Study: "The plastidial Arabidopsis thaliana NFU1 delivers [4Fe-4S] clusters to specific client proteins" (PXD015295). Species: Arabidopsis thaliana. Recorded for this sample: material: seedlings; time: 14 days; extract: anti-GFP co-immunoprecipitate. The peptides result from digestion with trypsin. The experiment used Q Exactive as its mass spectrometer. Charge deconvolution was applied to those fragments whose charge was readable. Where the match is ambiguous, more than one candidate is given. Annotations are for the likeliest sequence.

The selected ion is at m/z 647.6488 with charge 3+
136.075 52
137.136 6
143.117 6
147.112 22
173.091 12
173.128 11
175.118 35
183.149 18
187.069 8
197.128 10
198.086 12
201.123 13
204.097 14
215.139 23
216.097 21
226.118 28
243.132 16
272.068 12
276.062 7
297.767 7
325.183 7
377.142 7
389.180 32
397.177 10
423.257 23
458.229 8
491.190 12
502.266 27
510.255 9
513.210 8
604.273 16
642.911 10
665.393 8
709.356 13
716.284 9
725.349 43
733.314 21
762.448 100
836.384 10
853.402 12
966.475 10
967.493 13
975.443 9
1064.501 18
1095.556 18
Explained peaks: 147.112 [y1]; 377.142 [b3]; 397.177 [y3]; 491.190 [b4]; 510.255 [y4]; 604.273 [b5]; 716.284 [b6-NH3]; 725.349 [y6]; 733.314 [b6]; 836.384 [y7-NH3]; 853.402 [y7]; 966.475 [y8]; 975.443 [b8]
Candidate: TM[Oxidation]QNLEIELQSQLSM[Dioxidation]K
Conf.: 0.90
Elemental formula: C79H137N21O31S2
Theoretical neutral mass: 1939.9231 Da
Intensity explained: 24%
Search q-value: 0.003
Protein: Keratin, type I cytoskeletal 14 (KRT14, P02533)
Organism: Homo sapiens
Observed mass: 1939.925 Da